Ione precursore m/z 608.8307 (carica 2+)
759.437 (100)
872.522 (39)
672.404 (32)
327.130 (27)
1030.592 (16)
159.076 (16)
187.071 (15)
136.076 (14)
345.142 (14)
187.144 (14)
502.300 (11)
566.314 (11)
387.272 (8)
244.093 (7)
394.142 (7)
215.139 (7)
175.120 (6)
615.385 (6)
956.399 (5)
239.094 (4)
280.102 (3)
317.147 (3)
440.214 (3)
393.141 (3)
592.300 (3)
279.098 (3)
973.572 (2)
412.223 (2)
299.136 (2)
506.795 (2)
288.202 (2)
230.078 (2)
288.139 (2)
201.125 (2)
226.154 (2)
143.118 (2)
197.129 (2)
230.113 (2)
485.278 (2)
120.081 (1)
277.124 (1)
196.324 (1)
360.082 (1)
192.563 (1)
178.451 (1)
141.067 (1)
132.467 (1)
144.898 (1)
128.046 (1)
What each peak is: y1 +R (175.12) | y2 +L (288.20) | y3 +V (387.27) | y4 +N[Deamidated] (502.30) | y5 +L (615.39) | y6 +G (672.40) | y7 +S (759.44) | y8 +I (872.52) | y9 +T (973.57) | y10 +G (1030.59) | b2 +DA (187.07) | b3 +G (244.09) | b4 +T (345.14) | y10-H2O^2 (506.80) | b4-H2O (327.13) | b5-H2O (440.21) | a2 (159.08) | a4 (317.15) | internal TI-CO (187.14) | internal TI-H2O (197.13) | internal IS (201.13) | internal TI (215.14) | internal AGT (230.11)
Proposed peptides: {"DAGTISGLN[Deamidated]VLR": "99%"}
Calculated monoisotopic mass: 1215.6459 Da | Precursor error: +0.8 ppm | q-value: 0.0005 | Observed mass: 1215.647 Da | Order taken from the database: D1-A2

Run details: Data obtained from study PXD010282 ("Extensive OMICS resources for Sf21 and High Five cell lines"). Species in the dataset: Spodoptera frugiperda and Trichoplusia ni. The sample: strain: High Five; material: cells; extract: tryptic peptides, high pH reversed-phase prefractionated; method: MaxQuant Andromeda peak list, HCD FTMS. Digestion protease: trypsin. These are deconvoluted peaks, so an ion of higher charge, the precursor included, can appear at its 1+ m/z.